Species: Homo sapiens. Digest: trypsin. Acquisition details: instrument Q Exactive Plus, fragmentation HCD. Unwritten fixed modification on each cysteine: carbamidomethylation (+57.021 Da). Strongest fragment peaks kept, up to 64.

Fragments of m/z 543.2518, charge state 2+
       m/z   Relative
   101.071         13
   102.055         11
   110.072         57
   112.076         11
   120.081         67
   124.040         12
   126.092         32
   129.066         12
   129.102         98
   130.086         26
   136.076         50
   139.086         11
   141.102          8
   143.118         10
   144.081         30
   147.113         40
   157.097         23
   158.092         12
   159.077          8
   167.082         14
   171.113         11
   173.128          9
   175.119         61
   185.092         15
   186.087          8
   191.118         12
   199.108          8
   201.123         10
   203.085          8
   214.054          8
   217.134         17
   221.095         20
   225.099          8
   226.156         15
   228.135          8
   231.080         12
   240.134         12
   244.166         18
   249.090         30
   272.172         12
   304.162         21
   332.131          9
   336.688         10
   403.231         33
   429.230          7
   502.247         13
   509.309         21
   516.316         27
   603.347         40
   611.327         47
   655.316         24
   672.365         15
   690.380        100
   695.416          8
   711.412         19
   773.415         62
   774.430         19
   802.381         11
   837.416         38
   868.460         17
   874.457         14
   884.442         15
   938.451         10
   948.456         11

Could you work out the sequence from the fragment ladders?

The precursor m/z of 543.2518 at charge 2+ translates to a neutral mass of 1084.489 Da.

With water plus a proton (19.018) as the starting point, the y ladder from the C-terminus reads:
y1 175.119: +156.101 = R
y2 304.162: +129.043 = E
y3 403.231: +99.069 = V
y4 516.316: +113.085 = L/I
y5 603.347: +87.031 = S
y6 690.380: +87.033 = S
y7 837.416: +147.036 = M(+15.99)
Going from the last y ion to the whole peptide (MH+): 248.08 = possibly M(+15.99) + T (order not shown)

Partial sequence: [248.08]M(+15.99)SSLVER. I and L are not distinguished.

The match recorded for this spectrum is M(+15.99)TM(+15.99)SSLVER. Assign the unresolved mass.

248.08: M(+15.99)T, 248.083 by calculation
The peptide's calculated mass is 1084.489 Da.

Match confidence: 0.99
Peak labels:
- imm(E), 102.055
- y1-17, 158.092
- y1, 175.119
- b2-64, 185.092
- a2, 221.095
- b2-18, 231.080
- b2, 249.090
- y2, 304.162
- b3-64, 332.131
- y6-18(2+), 336.688
- y3, 403.231
- y4, 516.316
- y5, 603.347
- y6-18, 672.365
- y6, 690.380
- y7-64, 773.415
- y7, 837.416